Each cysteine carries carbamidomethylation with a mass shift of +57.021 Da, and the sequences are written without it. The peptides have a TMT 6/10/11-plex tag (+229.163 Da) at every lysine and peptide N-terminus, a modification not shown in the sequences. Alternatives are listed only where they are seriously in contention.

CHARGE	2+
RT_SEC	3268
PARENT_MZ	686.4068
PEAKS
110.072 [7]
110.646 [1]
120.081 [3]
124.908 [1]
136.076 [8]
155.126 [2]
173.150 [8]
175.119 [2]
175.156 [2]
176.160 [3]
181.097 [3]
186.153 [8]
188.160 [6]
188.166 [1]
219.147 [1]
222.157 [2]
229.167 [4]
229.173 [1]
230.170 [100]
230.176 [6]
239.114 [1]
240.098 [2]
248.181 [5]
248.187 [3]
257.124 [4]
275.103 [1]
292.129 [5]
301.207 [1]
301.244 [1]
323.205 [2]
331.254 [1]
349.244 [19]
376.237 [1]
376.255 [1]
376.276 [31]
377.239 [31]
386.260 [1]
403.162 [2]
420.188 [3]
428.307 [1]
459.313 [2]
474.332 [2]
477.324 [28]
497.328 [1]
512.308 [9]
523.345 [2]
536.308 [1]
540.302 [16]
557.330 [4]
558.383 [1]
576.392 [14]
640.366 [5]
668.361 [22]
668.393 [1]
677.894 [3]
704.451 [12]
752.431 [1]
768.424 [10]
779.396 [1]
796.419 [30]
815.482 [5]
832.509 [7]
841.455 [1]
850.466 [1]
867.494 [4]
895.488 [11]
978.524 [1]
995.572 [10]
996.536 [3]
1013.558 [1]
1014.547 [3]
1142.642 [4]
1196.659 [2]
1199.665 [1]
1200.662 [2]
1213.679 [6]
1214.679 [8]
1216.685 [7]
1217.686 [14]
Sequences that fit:
* FYQQVTK 99%
Modified residues: only the fixed ones
Theoretical neutral mass: 1370.7964 Da
Intensity explained: 73%
Backbone bonds with an ion: 6 of 6
Taxon: Homo sapiens
Neutral mass: 1370.799 Da
Order not fixed by the main ion series: none
Labelled peaks: {"Imm-F": 120.08, "Imm-Y": 136.08, "cleaved tag": 230.17, "int QQ": 257.12, "int YQ": 292.13, "a1": 349.24, "y1": 376.28, "b1": 377.24, "int YQQ": 420.19, "y2-H2O": 459.31, "y2": 477.32, "a2": 512.31, "b2": 540.30, "y3-H2O": 558.38, "y3": 576.39, "a3": 640.37, "b3": 668.36, "parent-NH3^2": 677.89, "y4": 704.45, "a4": 768.42, "b4-NH3": 779.40, "b4": 796.42, "y5-NH3": 815.48, "y5": 832.51, "a5": 867.49, "b5": 895.49, "b6-H2O": 978.52, "y6": 995.57, "b6": 996.54}

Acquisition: The sample was prepared from Homo sapiens. Conditions of this sample: run type: fraction series; material: cells; fraction: 6. The peptides result from digestion with trypsin. Acquisition details: instrument Q Exactive HF, fragmentation HCD.